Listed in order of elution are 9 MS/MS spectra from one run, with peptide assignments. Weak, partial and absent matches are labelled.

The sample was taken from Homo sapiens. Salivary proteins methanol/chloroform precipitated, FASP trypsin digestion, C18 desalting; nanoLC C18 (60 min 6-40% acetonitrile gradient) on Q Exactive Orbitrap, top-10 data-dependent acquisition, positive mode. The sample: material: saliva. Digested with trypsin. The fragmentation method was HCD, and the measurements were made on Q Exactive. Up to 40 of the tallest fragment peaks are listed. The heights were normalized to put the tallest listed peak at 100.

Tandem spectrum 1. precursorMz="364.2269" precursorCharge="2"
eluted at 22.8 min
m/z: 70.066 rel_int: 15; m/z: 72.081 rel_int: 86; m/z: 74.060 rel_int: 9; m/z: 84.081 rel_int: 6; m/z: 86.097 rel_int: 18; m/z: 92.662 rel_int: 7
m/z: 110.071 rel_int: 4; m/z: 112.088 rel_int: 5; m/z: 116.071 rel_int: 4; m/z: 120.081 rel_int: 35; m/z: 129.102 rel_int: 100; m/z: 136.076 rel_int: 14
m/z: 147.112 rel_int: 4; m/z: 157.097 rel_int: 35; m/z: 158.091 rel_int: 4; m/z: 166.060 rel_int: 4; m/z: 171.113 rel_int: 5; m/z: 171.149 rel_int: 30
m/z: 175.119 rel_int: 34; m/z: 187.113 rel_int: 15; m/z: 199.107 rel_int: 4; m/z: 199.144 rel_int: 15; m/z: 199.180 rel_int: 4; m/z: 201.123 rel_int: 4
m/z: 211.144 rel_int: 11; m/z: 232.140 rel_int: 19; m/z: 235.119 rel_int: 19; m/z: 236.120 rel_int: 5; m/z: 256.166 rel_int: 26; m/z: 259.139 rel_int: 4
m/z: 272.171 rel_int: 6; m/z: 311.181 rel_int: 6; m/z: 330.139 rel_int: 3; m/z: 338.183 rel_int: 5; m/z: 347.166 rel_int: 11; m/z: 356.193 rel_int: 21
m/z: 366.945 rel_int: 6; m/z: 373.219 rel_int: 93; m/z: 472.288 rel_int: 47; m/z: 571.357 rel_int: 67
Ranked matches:
* GVVVPTR | 0.95
Modifications: none; Theoretical neutral mass: 726.4388 Da; Precursor error: +0.6 ppm; Intensity explained: 74%; From protein: Matrix metalloproteinase-9 (MMP9, P14780); Order not fixed by the main ion series: G1-V2, P5-T6
Annotated peaks: y1 = 175.119 | y3 = 373.219 | y4 = 472.288 | y5 = 571.357 | b2 = 157.097 | b3 = 256.166 | y1-NH3 = 158.091 | y2-NH3 = 259.139 | y3-NH3 = 356.193 | a2 = 129.102 | int PT-CO = 171.113 | int VV-CO = 171.149 | int PT = 199.107 | int VV = 199.144 | P immonium = 70.066 | V immonium = 72.081 | T immonium = 74.060 | R-NH3 immonium = 112.088

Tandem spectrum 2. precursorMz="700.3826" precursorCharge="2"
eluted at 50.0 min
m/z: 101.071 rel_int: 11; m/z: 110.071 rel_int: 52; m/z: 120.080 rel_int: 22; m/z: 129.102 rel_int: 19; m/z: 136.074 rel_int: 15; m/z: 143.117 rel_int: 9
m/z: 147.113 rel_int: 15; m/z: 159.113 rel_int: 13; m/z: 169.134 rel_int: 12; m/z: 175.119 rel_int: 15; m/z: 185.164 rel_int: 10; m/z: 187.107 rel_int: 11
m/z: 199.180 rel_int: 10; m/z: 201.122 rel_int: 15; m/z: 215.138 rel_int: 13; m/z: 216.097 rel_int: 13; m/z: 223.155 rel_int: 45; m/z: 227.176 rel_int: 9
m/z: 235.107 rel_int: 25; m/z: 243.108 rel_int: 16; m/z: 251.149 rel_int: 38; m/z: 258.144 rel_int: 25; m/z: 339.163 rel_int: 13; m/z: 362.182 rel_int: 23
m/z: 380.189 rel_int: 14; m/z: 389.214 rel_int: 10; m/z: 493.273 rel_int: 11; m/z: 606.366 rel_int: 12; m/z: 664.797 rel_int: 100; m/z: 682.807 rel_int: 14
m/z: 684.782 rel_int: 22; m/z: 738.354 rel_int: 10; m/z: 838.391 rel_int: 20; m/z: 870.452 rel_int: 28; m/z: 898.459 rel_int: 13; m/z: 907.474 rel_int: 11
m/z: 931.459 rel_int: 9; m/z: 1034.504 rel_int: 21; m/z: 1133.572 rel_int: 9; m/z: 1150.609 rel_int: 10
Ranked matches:
* HLEIIYEINQK | 0.99
Modifications: none; Theoretical neutral mass: 1398.7507 Da; Precursor error: -0.0 ppm; Intensity explained: 41%; From protein: Glycogen phosphorylase, liver form (PYGL, P06737); Order not fixed by the main ion series: H1-L2, Y6-E7, N9-Q10
Annotated peaks: y1 = 147.113 | y3 = 389.214 | y7 = 907.474 | b2 = 251.149 | b3 = 380.189 | b4 = 493.273 | b5 = 606.366 | b7 = 898.459 | y1-H2O = 129.102 | y2-NH3 = 258.144 | b3-H2O = 362.182 | a2 = 223.155 | Q immonium = 101.071 | H immonium = 110.071 | Y immonium = 136.074

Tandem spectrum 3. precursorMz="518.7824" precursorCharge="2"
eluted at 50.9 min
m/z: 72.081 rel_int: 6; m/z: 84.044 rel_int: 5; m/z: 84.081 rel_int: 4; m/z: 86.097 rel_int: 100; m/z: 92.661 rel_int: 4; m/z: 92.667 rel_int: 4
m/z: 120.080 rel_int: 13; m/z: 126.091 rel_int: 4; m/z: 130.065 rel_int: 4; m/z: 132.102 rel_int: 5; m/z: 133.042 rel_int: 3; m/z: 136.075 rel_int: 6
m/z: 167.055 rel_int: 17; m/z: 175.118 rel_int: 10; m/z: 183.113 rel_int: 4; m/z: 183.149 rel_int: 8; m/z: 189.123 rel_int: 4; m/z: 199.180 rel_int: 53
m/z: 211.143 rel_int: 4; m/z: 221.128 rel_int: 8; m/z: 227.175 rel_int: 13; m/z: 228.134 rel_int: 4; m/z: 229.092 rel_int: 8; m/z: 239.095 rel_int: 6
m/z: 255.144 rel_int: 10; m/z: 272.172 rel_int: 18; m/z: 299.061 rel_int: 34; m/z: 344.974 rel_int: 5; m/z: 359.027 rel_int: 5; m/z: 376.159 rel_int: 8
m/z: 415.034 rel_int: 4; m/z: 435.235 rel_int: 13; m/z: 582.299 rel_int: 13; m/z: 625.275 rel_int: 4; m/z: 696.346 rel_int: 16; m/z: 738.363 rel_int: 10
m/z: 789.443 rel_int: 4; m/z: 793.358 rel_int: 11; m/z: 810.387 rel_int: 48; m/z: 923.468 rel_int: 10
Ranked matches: no confident match

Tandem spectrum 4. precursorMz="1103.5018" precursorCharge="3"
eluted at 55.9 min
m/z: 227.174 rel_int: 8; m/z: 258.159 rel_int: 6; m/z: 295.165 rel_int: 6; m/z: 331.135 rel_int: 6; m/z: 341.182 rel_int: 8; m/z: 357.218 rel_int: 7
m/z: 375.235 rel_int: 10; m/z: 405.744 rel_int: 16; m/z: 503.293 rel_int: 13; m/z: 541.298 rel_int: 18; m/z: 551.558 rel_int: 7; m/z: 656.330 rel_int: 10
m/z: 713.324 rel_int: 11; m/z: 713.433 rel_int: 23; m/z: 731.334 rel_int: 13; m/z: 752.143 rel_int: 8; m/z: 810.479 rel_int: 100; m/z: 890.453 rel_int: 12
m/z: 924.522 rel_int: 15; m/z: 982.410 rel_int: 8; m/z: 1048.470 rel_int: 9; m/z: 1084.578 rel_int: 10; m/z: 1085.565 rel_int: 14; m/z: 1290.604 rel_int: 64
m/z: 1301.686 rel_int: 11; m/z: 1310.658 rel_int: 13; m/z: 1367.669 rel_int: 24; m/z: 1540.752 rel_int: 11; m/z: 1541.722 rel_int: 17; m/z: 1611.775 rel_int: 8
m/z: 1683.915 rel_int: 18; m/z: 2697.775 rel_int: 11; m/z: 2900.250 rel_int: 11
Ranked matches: none found

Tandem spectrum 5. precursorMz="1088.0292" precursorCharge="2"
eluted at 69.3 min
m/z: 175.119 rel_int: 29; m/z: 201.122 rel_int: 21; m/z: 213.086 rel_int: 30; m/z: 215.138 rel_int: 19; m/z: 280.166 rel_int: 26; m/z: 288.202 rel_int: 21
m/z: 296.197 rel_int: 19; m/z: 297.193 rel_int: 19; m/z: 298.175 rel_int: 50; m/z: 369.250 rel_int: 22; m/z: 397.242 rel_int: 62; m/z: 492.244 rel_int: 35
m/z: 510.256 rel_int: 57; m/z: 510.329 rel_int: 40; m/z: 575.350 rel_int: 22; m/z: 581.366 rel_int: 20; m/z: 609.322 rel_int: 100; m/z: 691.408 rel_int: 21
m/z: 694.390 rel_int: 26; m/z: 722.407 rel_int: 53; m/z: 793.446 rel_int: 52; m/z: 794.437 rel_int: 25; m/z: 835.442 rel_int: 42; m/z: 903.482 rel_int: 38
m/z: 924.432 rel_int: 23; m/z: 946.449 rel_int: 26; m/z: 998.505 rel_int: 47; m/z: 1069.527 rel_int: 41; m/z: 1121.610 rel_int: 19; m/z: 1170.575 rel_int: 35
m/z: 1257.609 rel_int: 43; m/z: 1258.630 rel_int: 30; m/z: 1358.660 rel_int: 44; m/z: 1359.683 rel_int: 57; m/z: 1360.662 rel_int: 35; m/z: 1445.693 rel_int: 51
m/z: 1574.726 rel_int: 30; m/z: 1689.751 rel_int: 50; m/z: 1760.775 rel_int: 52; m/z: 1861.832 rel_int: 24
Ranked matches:
* VTITADESTSTAYMELSSLR | 0.99
Modifications: none; Theoretical neutral mass: 2174.0413 Da; Precursor error: +1.2 ppm; Intensity explained: 45%; From protein: Immunoglobulin heavy variable 1-69D (IGHV1-69D, A0A0B4J2H0); Order not fixed by the main ion series: V1-T2, M14-E15, L16-S18
Annotated peaks: y1 = 175.119 | y2 = 288.202 | y5 = 575.350 | y7 = 835.442 | y8 = 998.505 | y9 = 1069.527 | y10 = 1170.575 | y11 = 1257.609 | y12 = 1358.660 | y13 = 1445.693 | y14 = 1574.726 | y15 = 1689.751 | y16 = 1760.775 | y17 = 1861.832 | b2 = 201.122 | b3-H2O = 296.197 | b4-H2O = 397.242 | int TI = 215.138

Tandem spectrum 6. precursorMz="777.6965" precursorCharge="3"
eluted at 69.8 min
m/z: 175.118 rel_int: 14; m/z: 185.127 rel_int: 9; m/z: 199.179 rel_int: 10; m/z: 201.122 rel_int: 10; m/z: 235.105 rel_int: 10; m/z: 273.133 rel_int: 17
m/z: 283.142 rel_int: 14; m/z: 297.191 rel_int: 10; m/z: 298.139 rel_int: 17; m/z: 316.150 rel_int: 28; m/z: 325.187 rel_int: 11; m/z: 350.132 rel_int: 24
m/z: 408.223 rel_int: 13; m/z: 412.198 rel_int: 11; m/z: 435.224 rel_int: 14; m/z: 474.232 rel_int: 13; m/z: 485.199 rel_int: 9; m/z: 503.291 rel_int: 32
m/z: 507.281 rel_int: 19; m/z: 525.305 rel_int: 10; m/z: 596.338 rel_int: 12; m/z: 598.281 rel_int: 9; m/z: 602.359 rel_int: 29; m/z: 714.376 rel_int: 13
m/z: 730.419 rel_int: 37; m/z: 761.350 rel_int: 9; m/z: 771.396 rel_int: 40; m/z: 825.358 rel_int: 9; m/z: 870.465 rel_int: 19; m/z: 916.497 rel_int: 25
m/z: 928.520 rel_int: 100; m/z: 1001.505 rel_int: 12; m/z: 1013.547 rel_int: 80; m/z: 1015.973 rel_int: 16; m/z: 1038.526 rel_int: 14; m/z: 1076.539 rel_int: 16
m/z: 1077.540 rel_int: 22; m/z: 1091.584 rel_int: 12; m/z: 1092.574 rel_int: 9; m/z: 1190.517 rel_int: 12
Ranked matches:
* MVGGQDTQEGEWPWQVSIQR | 0.90
Modifications: none; Theoretical neutral mass: 2330.0750 Da; Precursor error: -3.1 ppm; Intensity explained: 31%; From protein: Serine protease 27 (PRSS27, Q9BQR3); Order not fixed by the main ion series: M1-W12, S17-Q19
Annotated peaks: y1 = 175.118 | y4 = 503.291 | y5 = 602.359 | y6 = 730.419 | y7 = 916.497 | y8 = 1013.547 | y8^2 = 507.281 | int PWQ = 412.198

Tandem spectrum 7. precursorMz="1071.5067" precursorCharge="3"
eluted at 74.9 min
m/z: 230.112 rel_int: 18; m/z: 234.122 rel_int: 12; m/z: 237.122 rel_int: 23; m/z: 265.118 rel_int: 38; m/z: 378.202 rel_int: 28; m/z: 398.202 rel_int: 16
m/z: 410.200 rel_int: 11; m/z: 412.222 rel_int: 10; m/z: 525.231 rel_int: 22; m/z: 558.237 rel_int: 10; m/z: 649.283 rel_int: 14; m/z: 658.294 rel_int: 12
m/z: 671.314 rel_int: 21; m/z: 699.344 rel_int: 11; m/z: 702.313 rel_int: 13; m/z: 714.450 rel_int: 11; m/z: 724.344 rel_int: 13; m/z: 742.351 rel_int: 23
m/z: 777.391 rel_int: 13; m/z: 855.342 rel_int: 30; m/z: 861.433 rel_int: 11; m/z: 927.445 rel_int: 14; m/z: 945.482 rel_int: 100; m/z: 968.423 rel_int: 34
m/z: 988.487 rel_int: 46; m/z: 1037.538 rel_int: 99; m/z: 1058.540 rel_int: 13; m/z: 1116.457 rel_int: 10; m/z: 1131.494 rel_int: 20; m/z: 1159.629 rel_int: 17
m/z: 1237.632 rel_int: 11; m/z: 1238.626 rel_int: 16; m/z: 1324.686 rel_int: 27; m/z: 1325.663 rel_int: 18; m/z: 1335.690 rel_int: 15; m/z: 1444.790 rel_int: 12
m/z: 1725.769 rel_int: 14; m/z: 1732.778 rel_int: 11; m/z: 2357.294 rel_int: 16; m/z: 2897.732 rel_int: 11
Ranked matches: not identified

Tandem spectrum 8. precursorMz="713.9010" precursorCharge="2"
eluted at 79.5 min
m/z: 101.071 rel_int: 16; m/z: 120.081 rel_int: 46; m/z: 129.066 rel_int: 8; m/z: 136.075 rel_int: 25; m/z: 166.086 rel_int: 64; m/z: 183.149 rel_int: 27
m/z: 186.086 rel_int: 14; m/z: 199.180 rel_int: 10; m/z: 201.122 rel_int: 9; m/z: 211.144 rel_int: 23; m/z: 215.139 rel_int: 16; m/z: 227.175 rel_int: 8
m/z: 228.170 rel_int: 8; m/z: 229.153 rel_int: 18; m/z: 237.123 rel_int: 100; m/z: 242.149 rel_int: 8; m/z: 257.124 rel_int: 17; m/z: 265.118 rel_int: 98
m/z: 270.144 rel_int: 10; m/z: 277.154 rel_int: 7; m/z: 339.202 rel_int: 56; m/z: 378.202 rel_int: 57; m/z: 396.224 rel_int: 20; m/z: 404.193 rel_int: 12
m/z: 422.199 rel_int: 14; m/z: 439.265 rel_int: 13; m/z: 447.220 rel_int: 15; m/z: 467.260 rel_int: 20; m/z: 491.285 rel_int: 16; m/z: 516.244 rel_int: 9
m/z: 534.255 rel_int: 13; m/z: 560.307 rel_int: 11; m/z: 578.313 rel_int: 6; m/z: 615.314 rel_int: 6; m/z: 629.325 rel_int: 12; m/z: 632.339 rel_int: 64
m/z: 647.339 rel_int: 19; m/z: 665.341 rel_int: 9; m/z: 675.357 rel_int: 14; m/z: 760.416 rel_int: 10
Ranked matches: unassigned

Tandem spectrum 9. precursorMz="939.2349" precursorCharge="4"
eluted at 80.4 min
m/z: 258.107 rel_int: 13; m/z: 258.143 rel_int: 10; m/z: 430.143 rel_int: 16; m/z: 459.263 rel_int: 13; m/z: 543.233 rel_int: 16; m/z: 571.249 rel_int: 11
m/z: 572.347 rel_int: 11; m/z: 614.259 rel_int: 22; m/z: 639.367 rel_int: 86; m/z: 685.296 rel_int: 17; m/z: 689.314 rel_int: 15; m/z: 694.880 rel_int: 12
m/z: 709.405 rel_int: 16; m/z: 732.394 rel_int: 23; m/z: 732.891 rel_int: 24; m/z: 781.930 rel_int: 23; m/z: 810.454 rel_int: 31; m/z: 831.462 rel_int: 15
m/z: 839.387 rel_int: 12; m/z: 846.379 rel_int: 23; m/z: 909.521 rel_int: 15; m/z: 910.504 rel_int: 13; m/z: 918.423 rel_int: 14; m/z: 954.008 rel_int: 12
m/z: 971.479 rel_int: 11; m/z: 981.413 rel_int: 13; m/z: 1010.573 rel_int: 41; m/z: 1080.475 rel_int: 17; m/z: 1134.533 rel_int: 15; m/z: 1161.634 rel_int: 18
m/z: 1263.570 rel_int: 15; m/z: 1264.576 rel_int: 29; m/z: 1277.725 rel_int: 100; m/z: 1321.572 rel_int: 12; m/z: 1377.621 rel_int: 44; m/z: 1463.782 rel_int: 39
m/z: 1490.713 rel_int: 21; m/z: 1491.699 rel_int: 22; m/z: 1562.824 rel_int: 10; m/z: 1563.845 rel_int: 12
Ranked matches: unassigned
Some peaks fit a peptide that may have been co-isolated: ILTVEDHYYEGGIGEAVSSAVVGEPGITVTHLAVNR (4+), giving y7 = 810.454 | y8 = 909.521 | b8 = 971.479 | y9 = 1010.573 | y12 = 1277.725 | b13 = 1490.713